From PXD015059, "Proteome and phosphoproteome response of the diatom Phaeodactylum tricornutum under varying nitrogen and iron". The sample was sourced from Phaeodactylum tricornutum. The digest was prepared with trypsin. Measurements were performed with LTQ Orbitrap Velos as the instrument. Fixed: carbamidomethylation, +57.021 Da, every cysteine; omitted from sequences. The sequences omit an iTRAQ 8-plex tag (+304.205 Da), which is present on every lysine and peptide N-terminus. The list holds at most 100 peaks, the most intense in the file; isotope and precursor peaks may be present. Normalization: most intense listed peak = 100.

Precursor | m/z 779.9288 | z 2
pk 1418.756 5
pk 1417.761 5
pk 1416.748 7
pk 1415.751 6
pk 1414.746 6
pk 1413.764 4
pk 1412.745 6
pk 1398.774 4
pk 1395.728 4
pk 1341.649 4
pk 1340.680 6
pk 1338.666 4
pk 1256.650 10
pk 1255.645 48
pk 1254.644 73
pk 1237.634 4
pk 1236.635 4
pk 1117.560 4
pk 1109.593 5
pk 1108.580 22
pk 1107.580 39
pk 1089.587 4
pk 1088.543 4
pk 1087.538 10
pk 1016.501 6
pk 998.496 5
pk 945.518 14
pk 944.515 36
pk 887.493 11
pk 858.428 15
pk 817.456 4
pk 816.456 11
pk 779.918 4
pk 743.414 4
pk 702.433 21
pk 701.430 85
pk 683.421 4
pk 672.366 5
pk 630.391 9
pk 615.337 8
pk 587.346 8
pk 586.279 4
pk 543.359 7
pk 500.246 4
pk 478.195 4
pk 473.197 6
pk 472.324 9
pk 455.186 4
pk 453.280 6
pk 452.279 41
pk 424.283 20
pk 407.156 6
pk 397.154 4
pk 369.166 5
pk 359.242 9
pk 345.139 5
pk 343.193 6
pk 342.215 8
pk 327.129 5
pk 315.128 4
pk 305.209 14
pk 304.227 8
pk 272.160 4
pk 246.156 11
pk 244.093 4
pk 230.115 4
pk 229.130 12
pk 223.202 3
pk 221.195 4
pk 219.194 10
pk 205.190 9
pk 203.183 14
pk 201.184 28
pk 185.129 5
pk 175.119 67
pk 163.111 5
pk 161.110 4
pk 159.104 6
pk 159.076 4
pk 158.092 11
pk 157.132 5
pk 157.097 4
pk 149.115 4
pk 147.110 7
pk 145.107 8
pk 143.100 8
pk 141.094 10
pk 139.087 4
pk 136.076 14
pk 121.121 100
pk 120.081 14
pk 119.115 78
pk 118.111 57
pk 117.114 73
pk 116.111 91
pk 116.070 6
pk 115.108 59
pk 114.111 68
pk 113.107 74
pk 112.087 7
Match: FYGADASALLAR, secure
Modified residues: only the fixed ones; Mass error: -1.8 ppm; Matched intensity: 74%; Backbone bonds with an ion: 11 of 11; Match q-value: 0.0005; Organism: Phaeodactylum tricornutum
Peaks accounted for: immonium R-NH3 (112.087) | reporter (113.107) | reporter (114.111) | reporter (115.108) | reporter (116.111) | reporter (117.114) | reporter (118.111) | reporter (119.115) | reporter (121.121) | immonium Y (136.076) | internal-AL-CO (157.132) | y1-NH3 (158.092) | internal-AS (159.076) | y1 (175.119) | internal-AL (185.129) | y2-NH3 (229.130) | internal-ASA (230.115) | internal-GAD (244.093) | y2 (246.156) | internal-SAL (272.160) | internal-GADA (315.128) | y3-NH3 (342.215) | internal-ADAS (345.139) | y3 (359.242) | internal-YGAD (407.156) | a1 (424.283) | b1 (452.279) | b1 13C (453.280) | y4 (472.324) | y5 (543.359) | a2 (587.346) | b2 (615.337) | y6 (630.391) | b3 (672.366) | y7-H2O (683.421) | y7 (701.430) | y7 13C (702.433) | y8 (816.456) | y8 13C (817.456) | b5 (858.428) | y9 (887.493) | y10 (944.515) | y10 13C (945.518) | b7-H2O (998.496) | b7 (1016.501) | b8 (1087.538) | b8 13C (1088.543) | y11 (1107.580) | y11 13C (1108.580) | y11 13C2 (1109.593)